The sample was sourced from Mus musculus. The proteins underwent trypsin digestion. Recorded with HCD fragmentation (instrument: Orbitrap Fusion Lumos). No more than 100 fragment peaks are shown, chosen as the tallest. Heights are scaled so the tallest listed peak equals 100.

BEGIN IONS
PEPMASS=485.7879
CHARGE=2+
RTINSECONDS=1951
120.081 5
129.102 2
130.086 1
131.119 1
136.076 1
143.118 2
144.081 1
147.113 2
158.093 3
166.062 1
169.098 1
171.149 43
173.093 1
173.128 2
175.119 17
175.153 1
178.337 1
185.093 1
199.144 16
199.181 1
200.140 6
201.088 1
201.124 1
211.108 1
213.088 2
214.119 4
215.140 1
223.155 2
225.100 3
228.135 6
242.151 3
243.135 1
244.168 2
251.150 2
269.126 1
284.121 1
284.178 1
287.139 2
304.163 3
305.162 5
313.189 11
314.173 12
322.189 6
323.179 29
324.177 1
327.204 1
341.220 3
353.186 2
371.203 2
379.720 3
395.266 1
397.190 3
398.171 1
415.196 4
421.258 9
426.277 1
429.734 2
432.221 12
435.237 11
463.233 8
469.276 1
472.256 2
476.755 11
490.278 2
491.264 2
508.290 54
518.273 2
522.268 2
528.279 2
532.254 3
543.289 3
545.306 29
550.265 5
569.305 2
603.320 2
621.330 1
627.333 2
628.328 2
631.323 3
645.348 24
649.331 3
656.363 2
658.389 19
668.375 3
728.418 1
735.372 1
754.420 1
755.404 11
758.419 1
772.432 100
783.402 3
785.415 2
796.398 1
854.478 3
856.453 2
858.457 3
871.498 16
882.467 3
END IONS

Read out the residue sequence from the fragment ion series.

The precursor m/z of 485.7879 at charge 2+ translates to a neutral mass of 969.561 Da.

y ladder, read from the C-terminal end, beginning with water plus a proton (19.018):
y1 175.119: +156.101 = R
y2 304.163: +129.044 = E
y3 432.221: +128.058 = Q
y4 545.306: +113.085 = L/I
y5 658.389: +113.083 = L/I
y6 772.432: +114.043 = N
y7 871.498: +99.066 = V
Last y ion to MH+: 99.07 = V

Reading from the N-terminal end, the b series starts at a proton (1.007):
b2 199.144: +198.137 = a gap consistent with V + V
b3 313.189: +114.045 = N

It matches VVNLLQER, which is 969.561 Da by calculation. These steps cannot tell L from I.

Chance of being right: 0.99
Marked peaks: 158.093 is y1-NH3; 171.149 is a2; 175.119 is y1; 199.144 is b2; 200.140 is int. NL-CO; 214.119 is int. VN; 228.135 is int. NL; 242.151 is int. LQ; 287.139 is y2-NH3; 304.163 is y2; 313.189 is b3; 327.204 is int. VNL; 341.220 is int. NLL; 415.196 is y3-NH3; 432.221 is y3; 469.276 is int. NLLQ; 528.279 is y4-NH3; 545.306 is y4; 658.389 is y5; 754.420 is y6-H2O; 755.404 is y6-NH3; 772.432 is y6; 854.478 is y7-NH3; 871.498 is y7